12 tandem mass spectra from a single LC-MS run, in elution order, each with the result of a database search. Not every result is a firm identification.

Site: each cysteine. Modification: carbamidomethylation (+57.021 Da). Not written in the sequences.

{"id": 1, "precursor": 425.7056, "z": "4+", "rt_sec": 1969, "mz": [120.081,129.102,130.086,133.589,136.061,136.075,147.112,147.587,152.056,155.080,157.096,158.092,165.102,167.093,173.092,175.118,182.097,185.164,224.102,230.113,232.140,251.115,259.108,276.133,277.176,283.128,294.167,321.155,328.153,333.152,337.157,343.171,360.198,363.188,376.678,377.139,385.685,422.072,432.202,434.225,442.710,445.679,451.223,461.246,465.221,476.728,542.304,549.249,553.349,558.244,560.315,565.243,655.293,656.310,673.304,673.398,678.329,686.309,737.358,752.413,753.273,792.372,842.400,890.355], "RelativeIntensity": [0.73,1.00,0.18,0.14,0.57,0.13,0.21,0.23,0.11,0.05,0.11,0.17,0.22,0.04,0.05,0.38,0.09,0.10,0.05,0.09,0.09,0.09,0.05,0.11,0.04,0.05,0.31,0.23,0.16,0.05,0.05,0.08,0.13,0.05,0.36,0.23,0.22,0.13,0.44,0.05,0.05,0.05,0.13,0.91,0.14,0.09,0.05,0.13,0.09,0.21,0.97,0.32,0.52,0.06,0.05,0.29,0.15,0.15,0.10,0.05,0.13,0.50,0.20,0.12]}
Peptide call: RHS[+79.9663]SDINHLVTQGR
Estimated probability: 0.80
Next best: RHSS[+79.9663]DINHLVTQGR (prob. 0.15)
From protein: Formin-binding protein 1-like (Fnbp1l, Q8K012) | Residues: 486-499 | Neutral mass: 1698.793 Da
Assignments (best match): [(147.587, "b2^2"), (158.092, "y1-NH3"), (175.118, "y1"), (182.097, "b3-H3PO4^2"), (232.140, "y2"), (283.128, "b5-H3PO4^2"), (294.167, "b2"), (343.171, "y3-NH3"), (360.198, "y3"), (363.188, "b3-H3PO4"), (445.679, "b7^2"), (461.246, "y4"), (465.221, "b8-H3PO4^2"), (542.304, "y5-H2O"), (560.315, "y5"), (565.243, "b5-H3PO4"), (673.398, "y6"), (678.329, "b6-H3PO4"), (792.372, "b7-H3PO4"), (890.355, "b7")]

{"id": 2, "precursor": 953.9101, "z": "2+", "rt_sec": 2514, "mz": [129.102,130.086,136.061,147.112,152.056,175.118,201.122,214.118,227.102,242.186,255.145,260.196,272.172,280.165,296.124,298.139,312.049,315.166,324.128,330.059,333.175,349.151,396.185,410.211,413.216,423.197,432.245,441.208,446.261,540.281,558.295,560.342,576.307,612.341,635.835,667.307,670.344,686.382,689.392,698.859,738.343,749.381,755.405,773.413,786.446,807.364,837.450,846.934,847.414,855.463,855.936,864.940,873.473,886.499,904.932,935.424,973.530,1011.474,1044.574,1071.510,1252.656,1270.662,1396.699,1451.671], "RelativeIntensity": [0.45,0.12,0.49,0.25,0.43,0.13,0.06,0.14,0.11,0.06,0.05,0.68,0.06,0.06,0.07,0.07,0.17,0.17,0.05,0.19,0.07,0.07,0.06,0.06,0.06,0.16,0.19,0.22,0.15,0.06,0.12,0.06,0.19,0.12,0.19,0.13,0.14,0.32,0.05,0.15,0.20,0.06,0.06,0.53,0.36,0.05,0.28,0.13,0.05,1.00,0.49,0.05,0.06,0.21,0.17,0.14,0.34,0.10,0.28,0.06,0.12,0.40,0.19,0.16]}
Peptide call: GGVTGS[+79.9663]PEASISGS[+79.9663]KGDLK
Estimated probability: 0.90
Next best: GGVTGS[+79.9663]PEASIS[+79.9663]GSKGDLK (prob. 0.05)
Monoisotopic mass: 1905.8122 Da | From protein: AHNAK nucleoprotein (Ahnak, E9Q616) | Residues: 5499-5517 | Neutral mass: 1905.806 Da
Assignments (best match): [(129.102, "y1-H2O"), (130.086, "y1-NH3"), (147.112, "y1"), (214.118, "b3"), (242.186, "y2-H2O"), (260.196, "y2"), (298.139, "internal-PEA"), (315.166, "b4"), (432.245, "y4"), (441.208, "b6-H3PO4"), (560.342, "y5"), (635.835, "y13-H3PO4^2"), (667.307, "b8-H3PO4"), (686.382, "y7-H3PO4"), (738.343, "b9-H3PO4"), (773.413, "y8-H3PO4"), (886.499, "y9-H3PO4"), (904.932, "parent-H3PO4^2"), (973.530, "y10-H3PO4"), (1044.574, "y11-H3PO4"), (1071.510, "y10"), (1270.662, "y13-H3PO4")]

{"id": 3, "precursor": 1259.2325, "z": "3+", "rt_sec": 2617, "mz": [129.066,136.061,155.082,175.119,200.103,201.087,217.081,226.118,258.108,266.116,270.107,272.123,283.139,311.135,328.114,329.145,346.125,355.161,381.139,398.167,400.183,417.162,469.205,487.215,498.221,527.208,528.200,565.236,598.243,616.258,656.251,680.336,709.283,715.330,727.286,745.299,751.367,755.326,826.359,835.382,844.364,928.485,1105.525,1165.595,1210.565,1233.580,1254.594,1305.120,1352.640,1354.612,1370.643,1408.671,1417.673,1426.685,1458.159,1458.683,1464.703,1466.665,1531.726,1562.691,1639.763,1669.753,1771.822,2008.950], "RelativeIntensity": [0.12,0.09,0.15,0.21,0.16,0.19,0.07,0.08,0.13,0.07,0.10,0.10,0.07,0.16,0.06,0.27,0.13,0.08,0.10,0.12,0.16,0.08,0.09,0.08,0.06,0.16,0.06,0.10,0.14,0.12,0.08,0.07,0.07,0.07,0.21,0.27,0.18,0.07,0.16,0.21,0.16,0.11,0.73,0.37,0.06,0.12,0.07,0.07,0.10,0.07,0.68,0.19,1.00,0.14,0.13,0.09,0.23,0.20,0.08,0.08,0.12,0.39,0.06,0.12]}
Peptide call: AGAEASEEVPQTSLSSARPGT[+79.9663]PSDHQPQEATQFER
Estimated probability: 0.45
Next best: AGAEASEEVPQTS[+79.9663]LSSARPGTPSDHQPQEATQFER (prob. 0.25); AGAEASEEVPQTSLS[+79.9663]SARPGTPSDHQPQEATQFER (prob. 0.15); AGAEASEEVPQTSLSS[+79.9663]ARPGTPSDHQPQEATQFER (prob. 0.10)
From protein: GRB10-interacting GYF protein 2 (Gigyf2, Q6Y7W8) | Residues: 363-397 | Neutral mass: 3774.676 Da
Assignments (best match): [(129.066, "b2"), (155.082, "internal-PG"), (175.119, "y1"), (200.103, "b3"), (201.087, "internal-AE"), (217.081, "internal-SE"), (226.118, "y3^2"), (258.108, "internal-QE"), (272.123, "internal-AEA"), (311.135, "b4-H2O"), (328.114, "internal-SEE-H2O"), (329.145, "b4"), (346.125, "internal-SEE"), (355.161, "internal-PQE"), (400.183, "b5"), (417.162, "internal-EASE"), (469.205, "b6-H2O"), (487.215, "b6"), (565.236, "internal-PSDHQ"), (598.243, "b7-H2O"), (616.258, "b7"), (680.336, "y5"), (727.286, "b8-H2O"), (745.299, "b8"), (751.367, "y6"), (826.359, "b9-H2O"), (835.382, "y14^2"), (844.364, "b9"), (1105.525, "y9"), (1233.580, "y10"), (1254.594, "y23-H3PO4^2"), (1305.120, "y24-H3PO4^2"), (1352.640, "b14-H2O"), (1370.643, "b14"), (1417.673, "y26-H3PO4^2"), (1458.159, "y26-NH3^2"), (1466.665, "y26^2"), (1531.726, "y28-H3PO4^2"), (1639.763, "y30-H3PO4^2"), (1669.753, "y14"), (2008.950, "b21-H3PO4")]

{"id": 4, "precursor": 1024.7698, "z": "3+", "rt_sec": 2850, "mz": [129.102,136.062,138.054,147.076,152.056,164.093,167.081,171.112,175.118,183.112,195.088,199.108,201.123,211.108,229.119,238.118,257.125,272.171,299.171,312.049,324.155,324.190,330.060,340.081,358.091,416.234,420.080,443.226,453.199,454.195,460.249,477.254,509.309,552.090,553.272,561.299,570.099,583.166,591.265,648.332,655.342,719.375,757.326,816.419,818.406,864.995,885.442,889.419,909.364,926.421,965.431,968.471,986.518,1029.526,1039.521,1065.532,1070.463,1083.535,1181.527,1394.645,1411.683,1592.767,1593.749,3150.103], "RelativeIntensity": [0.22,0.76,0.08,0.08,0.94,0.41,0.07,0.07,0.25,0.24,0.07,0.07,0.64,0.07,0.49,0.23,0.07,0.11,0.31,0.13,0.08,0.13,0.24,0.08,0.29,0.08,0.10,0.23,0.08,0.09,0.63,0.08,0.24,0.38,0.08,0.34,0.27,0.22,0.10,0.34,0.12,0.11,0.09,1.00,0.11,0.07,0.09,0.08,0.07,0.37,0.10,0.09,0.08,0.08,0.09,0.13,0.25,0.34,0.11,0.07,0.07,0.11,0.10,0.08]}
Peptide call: EVLGQQGYIGHGGDPSS[+79.9663]EPTS[+79.9663]PASTPSTR
Estimated probability: 0.55
Next best: EVLGQQGYIGHGGDPS[+79.9663]SEPTS[+79.9663]PASTPSTR (prob. 0.30)
From protein: Tripartite motif-containing protein 46 (Trim46, Q7TNM2) | Residues: 59-87 | Neutral mass: 3071.288 Da
Assignments (best match): [(175.118, "y1"), (201.123, "a2"), (211.108, "b2-H2O"), (229.119, "b2"), (299.171, "internal-LGQ"), (324.190, "b3-H2O"), (443.226, "y4-NH3"), (460.249, "y4"), (561.299, "y5"), (591.265, "y11^2"), (648.332, "y6"), (655.342, "b6"), (719.375, "y7"), (816.419, "y8"), (885.442, "y9-H3PO4"), (1083.535, "y11-H3PO4"), (1181.527, "y11"), (1394.645, "b14-NH3"), (1411.683, "b14")]

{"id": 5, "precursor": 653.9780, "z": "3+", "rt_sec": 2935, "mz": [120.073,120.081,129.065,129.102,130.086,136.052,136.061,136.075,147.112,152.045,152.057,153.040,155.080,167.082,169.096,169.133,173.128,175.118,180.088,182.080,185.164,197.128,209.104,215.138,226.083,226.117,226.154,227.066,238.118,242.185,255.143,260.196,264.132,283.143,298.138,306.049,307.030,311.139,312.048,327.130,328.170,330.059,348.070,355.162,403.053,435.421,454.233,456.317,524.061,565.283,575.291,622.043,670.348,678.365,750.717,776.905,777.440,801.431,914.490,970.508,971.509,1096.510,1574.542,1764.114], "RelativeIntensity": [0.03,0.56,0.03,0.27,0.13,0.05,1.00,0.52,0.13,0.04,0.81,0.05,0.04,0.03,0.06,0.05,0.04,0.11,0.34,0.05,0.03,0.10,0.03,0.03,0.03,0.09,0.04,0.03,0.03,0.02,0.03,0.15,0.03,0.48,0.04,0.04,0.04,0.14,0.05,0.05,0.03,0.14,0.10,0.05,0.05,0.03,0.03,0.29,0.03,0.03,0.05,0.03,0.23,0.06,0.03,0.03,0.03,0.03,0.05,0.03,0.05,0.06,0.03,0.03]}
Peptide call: FYLQDRS[+79.9663]PSQSDPVLK
Estimated probability: 0.60
Next best: FYLQDRSPSQS[+79.9663]DPVLK (prob. 0.20); FYLQDRSPS[+79.9663]QSDPVLK (prob. 0.10)
From protein: Glyoxalase domain-containing protein 4 (Glod4, Q9CPV4) | Residues: 125-140 | Neutral mass: 1958.912 Da
Assignments (best match): [(120.081, "imm(F)"), (129.102, "y1-H2O"), (130.086, "y1-NH3"), (136.075, "imm(Y)"), (147.112, "y1"), (242.185, "y2-H2O"), (260.196, "y2"), (283.143, "a2"), (311.139, "b2"), (456.317, "y4"), (970.508, "y9")]

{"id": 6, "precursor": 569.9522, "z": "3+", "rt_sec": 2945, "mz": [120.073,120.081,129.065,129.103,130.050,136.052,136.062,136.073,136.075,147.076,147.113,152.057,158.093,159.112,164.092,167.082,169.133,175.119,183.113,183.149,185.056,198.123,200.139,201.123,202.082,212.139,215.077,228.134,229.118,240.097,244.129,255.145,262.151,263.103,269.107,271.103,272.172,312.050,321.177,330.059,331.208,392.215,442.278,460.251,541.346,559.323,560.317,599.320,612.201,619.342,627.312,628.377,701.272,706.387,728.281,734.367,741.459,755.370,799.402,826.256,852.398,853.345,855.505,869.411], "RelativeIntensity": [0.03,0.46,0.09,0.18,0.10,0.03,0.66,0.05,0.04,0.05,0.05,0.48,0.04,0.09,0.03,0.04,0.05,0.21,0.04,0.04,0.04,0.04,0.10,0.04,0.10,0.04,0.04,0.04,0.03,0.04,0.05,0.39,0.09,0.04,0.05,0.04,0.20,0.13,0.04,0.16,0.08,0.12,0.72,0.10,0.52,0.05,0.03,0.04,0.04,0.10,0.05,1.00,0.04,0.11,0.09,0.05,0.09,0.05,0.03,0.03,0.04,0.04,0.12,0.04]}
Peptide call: SNS[+79.9663]KDIQNLSVGLPR
Estimated probability: 0.95
Next best: n/a
Monoisotopic mass: 1706.8353 Da | From protein: Cyclin-dependent kinase-like 5 (Cdkl5, Q3UTQ8) | Residues: 341-355 | Neutral mass: 1706.835 Da
Assignments: [(158.093, "y1-NH3"), (175.119, "y1"), (183.113, "internal-LS-H2O"), (185.056, "b2-NH3"), (200.139, "internal-NL-CO"), (201.123, "internal-LS"), (202.082, "b2"), (228.134, "internal-NL"), (229.118, "internal-DI"), (244.129, "internal-KD"), (255.145, "y2-NH3"), (271.103, "b3-H3PO4"), (272.172, "y2"), (442.278, "y4"), (541.346, "y5"), (612.201, "b5"), (627.312, "b6-H3PO4"), (628.377, "y6"), (741.459, "y7"), (755.370, "b7-H3PO4"), (853.345, "b7"), (855.505, "y8"), (869.411, "b8-H3PO4")]

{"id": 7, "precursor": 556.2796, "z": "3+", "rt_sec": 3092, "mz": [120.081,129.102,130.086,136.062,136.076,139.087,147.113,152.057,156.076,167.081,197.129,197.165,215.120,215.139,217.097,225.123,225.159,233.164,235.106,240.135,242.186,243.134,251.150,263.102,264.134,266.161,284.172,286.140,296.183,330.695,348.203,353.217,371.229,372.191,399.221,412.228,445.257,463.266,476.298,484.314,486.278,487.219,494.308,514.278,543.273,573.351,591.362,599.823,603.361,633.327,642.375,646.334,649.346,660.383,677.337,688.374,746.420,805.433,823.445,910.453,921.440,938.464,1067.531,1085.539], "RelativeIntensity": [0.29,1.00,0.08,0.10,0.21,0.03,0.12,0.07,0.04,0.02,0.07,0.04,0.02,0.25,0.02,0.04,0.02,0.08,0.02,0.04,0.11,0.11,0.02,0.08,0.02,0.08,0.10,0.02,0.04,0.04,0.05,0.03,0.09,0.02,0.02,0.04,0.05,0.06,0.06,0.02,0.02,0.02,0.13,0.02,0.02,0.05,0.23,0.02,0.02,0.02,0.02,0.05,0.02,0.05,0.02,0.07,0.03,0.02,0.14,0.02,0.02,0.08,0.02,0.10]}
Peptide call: LKELFDYS[+79.9663]PPLHK
Estimated probability: 0.99
Next best: n/a
Monoisotopic mass: 1665.8168 Da | From protein: Bcl-2-associated transcription factor 1 (Bclaf1, Q8K019) | Residues: 503-515 | Neutral mass: 1665.817 Da
Assignments: [(120.081, "imm(F)"), (129.102, "y1-H2O"), (130.086, "y1-NH3"), (136.076, "imm(Y)"), (147.113, "y1"), (215.139, "internal-EL-CO"), (225.123, "internal-EL-H2O"), (225.159, "b2-NH3"), (235.106, "internal-FD-CO"), (242.186, "b2"), (243.134, "internal-EL"), (251.150, "internal-LH"), (263.102, "internal-FD"), (266.161, "y2-H2O"), (284.172, "y2"), (296.183, "y5^2"), (330.695, "y6-H3PO4^2"), (348.203, "internal-PLH"), (353.217, "b3-H2O"), (371.229, "b3"), (412.228, "y7-H3PO4^2"), (445.257, "internal-PPLH"), (476.298, "y4-H2O"), (484.314, "b4"), (494.308, "y4"), (543.273, "y9-H3PO4^2"), (591.362, "y5"), (599.823, "y10-H3PO4^2"), (660.383, "y6-H3PO4"), (823.445, "y7-H3PO4"), (938.464, "y8-H3PO4"), (1085.539, "y9-H3PO4")]

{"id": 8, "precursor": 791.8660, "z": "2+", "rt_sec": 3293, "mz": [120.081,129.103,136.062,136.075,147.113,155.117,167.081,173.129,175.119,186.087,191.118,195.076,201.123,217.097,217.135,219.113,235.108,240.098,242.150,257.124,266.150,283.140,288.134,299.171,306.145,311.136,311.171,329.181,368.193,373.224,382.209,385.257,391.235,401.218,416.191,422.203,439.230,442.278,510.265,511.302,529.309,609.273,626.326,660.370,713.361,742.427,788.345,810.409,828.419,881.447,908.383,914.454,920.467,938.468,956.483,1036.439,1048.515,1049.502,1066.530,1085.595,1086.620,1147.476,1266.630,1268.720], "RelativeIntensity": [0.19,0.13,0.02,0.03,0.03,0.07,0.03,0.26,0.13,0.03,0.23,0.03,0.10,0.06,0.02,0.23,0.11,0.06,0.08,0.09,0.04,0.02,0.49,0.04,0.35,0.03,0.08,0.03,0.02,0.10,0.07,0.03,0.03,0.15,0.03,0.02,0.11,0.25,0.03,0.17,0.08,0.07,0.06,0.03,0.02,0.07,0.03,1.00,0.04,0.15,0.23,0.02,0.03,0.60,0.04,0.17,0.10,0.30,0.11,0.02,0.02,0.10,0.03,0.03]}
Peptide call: AFSIQGAPSDS[+79.9663]GPLR
Estimated probability: 0.95
Next best: n/a
Monoisotopic mass: 1581.7188 Da | Neutral mass: 1581.717 Da
Assignments: [(120.081, "imm(F)"), (173.129, "internal-SI-CO"), (175.119, "y1"), (186.087, "internal-QG"), (191.118, "a2"), (201.123, "internal-SI"), (217.097, "internal-FS-H2O"), (219.113, "b2"), (235.108, "internal-FS"), (242.150, "internal-IQ"), (257.124, "internal-QGA"), (288.134, "b3-H2O"), (299.171, "internal-IQG"), (306.145, "b3"), (311.171, "internal-SIQ-H2O"), (329.181, "internal-SIQ"), (385.257, "y3"), (401.218, "b4-H2O"), (442.278, "y4"), (511.302, "y5-H3PO4"), (609.273, "y5"), (626.326, "y6-H3PO4"), (713.361, "y7-H3PO4"), (810.409, "y8-H3PO4"), (881.447, "y9-H3PO4"), (908.383, "y8"), (938.468, "y10-H3PO4"), (1036.439, "y10"), (1066.530, "y11-H3PO4"), (1147.476, "y11-NH3"), (1266.630, "y13-H3PO4")]

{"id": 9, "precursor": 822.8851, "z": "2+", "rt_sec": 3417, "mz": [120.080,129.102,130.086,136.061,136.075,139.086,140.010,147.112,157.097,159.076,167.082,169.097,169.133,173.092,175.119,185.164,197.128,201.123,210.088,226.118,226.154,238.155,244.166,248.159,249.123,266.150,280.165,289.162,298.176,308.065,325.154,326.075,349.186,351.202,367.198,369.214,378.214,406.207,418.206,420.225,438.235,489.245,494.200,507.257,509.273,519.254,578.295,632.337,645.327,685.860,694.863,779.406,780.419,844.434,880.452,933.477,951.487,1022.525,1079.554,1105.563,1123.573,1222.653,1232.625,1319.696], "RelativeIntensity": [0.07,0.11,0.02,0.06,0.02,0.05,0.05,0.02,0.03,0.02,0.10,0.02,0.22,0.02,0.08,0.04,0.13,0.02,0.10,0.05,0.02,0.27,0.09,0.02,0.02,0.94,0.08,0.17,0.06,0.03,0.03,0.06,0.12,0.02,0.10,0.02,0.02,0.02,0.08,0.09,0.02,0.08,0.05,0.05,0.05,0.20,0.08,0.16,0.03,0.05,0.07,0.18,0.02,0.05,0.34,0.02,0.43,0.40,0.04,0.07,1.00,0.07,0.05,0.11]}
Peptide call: ASS[+79.9663]PVTAATFITENR
Estimated probability: 0.99
Next best: n/a
Monoisotopic mass: 1643.7556 Da | From protein: Anillin (Anln, Q8K298) | Residues: 291-305 | Neutral mass: 1643.756 Da
Assignments: [(120.080, "imm(F)"), (159.076, "b2"), (169.133, "internal-PV-CO"), (173.092, "internal-TA"), (175.119, "y1"), (197.128, "internal-PV"), (201.123, "internal-VT"), (249.123, "internal-TF"), (280.165, "internal-PVT-H2O"), (289.162, "y2"), (298.176, "internal-PVT"), (308.065, "b3-H2O"), (325.154, "b4-H3PO4"), (326.075, "b3"), (369.214, "internal-PVTA"), (418.206, "y3"), (519.254, "y4"), (632.337, "y5"), (694.863, "y13-H3PO4^2"), (779.406, "y6"), (880.452, "y7"), (933.477, "y8-H2O"), (951.487, "y8"), (1022.525, "y9"), (1105.563, "y10-H2O"), (1123.573, "y10"), (1222.653, "y11"), (1319.696, "y12")]

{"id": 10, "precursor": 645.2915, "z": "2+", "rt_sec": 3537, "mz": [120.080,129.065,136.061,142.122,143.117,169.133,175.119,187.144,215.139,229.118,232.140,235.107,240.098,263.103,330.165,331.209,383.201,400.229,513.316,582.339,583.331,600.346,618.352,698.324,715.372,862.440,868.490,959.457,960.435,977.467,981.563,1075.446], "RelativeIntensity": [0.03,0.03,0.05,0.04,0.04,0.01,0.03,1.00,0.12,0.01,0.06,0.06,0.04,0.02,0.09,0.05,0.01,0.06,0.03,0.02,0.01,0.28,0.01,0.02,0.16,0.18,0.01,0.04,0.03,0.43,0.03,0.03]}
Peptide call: TIDFDSLS[+79.9663]VGR
Estimated probability: 0.95
Next best: n/a
Monoisotopic mass: 1288.5700 Da | From protein: Dihydropyrimidinase-related protein 2 (Dpysl2, A0AAQ4VMY7) | Residues: 49-59 | Neutral mass: 1288.568 Da
Assignments: [(120.080, "imm(F)"), (175.119, "y1"), (187.144, "a2"), (215.139, "b2"), (229.118, "internal-ID"), (232.140, "y2"), (235.107, "internal-DF-CO"), (263.103, "internal-DF"), (330.165, "b3"), (331.209, "y3"), (400.229, "y4-H3PO4"), (513.316, "y5-H3PO4"), (600.346, "y6-H3PO4"), (698.324, "y6"), (715.372, "y7-H3PO4"), (862.440, "y8-H3PO4"), (977.467, "y9-H3PO4"), (1075.446, "y9")]

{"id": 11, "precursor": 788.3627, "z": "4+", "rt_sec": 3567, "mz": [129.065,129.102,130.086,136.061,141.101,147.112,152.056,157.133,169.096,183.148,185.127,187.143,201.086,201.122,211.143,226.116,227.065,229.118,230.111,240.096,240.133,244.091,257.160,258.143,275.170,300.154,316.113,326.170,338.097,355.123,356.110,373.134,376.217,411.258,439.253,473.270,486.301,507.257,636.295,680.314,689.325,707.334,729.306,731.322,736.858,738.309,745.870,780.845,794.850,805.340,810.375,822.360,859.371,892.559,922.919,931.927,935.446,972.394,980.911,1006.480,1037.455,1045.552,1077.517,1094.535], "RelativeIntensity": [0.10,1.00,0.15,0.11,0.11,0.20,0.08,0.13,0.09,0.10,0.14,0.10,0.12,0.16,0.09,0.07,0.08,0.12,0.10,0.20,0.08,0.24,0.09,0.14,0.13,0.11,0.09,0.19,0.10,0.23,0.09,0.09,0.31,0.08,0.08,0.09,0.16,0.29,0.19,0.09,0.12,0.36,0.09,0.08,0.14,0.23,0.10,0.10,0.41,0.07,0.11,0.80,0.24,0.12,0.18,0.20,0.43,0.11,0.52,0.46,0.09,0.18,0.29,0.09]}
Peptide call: KKSEPSS[+79.9663]PDHGSSAIEQDLAALDAEMTQK
Estimated probability: 0.60
Next best: KKSEPS[+79.9663]SPDHGSSAIEQDLAALDAEMTQK (prob. 0.20); KKSEPSSPDHGS[+79.9663]SAIEQDLAALDAEMTQK (prob. 0.10)
Neutral mass: 3149.422 Da
Assignments (best match): [(129.102, "b2^2"), (130.086, "y1-NH3"), (147.112, "y1"), (157.133, "internal-AI-CO"), (185.127, "internal-AI"), (201.086, "internal-AE"), (201.122, "internal-DL-CO"), (229.118, "internal-DL"), (230.111, "internal-TQ"), (244.091, "internal-QD"), (257.160, "y2-H2O"), (258.143, "y2-NH3"), (275.170, "y2"), (300.154, "internal-DLA"), (316.113, "internal-DAE"), (355.123, "internal-EQD-H2O"), (373.134, "internal-EQD"), (376.217, "y3"), (473.270, "b4"), (507.257, "y4"), (636.295, "y5"), (689.325, "y6-H2O"), (707.334, "y6"), (729.306, "b14-H2O^2"), (738.309, "b14^2"), (794.850, "b15^2"), (805.340, "y7-NH3"), (810.375, "b16-H3PO4^2"), (822.360, "y7"), (859.371, "b16^2"), (931.927, "b18-H3PO4^2"), (935.446, "y8"), (972.394, "b18-NH3^2"), (980.911, "b18^2"), (1006.480, "y9"), (1037.455, "b19^2"), (1077.517, "y10")]

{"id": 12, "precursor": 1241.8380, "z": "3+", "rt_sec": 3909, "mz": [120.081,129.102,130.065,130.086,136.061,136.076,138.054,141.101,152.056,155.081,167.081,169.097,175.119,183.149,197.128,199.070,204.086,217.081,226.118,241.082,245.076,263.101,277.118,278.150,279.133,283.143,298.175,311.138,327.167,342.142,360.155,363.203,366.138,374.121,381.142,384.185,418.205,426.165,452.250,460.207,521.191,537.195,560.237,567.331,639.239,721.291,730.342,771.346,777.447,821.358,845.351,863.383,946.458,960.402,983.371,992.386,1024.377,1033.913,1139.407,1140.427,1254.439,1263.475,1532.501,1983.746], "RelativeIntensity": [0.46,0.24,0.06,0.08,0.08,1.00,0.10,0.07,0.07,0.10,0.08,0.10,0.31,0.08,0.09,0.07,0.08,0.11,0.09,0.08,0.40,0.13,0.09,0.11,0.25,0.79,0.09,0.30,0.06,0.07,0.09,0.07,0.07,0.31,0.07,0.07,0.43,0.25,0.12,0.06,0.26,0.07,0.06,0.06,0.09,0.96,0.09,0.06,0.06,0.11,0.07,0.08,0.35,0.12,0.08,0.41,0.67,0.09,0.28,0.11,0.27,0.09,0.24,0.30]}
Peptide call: YFDEEFTAQTITIT[+79.9663]PPEKYDDDGMDGMDNER
Estimated probability: 0.75
Next best: YFDEEFTAQTIT[+79.9663]ITPPEKYDDDGMDGMDNER (prob. 0.05); YFDEEFTAQT[+79.9663]ITITPPEKYDDDGMDGMDNER (prob. 0.05); YFDEEFT[+79.9663]AQTITITPPEKYDDDGMDGMDNER (prob. 0.05)
From protein: RAC-gamma serine/threonine-protein kinase (Akt3, Q9WUA6) | Residues: 434-464 | Neutral mass: 3722.492 Da
Assignments (best match): [(120.081, "imm(F)"), (136.076, "imm(Y)"), (175.119, "y1"), (217.081, "internal-DE-CO"), (245.076, "internal-DE"), (263.101, "internal-FD"), (277.118, "internal-EF"), (283.143, "a2"), (311.138, "b2"), (374.121, "internal-DEE"), (418.205, "y3"), (426.165, "b3"), (452.250, "internal-PPEK"), (537.195, "b4-H2O"), (721.291, "y6"), (730.342, "internal-PPEKYD"), (992.386, "y17^2"), (1024.377, "y9"), (1033.913, "y18-H3PO4^2"), (1139.407, "y10"), (1254.439, "y11"), (1983.746, "y17")]

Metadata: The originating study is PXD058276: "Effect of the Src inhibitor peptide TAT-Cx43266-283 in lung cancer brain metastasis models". Sampled organism(s): Mus musculus. The study tests whether the Src inhibitor peptide TAT-Cx43266-283 acts against lung cancer brain metastasis, using cancer stem cells from the murine LLC lung cancer line in vitro and as intracranial implants in immunocompetent mice. Phosphoproteomics of cells or brain tumour tissue was used to find signalling pathways changed by the peptide. Experimental condition: extract: phosphopeptides (titanium dioxide enrichment). The peptides come from proteins digested with trypsin. The experiment used Q Exactive as its mass spectrometer.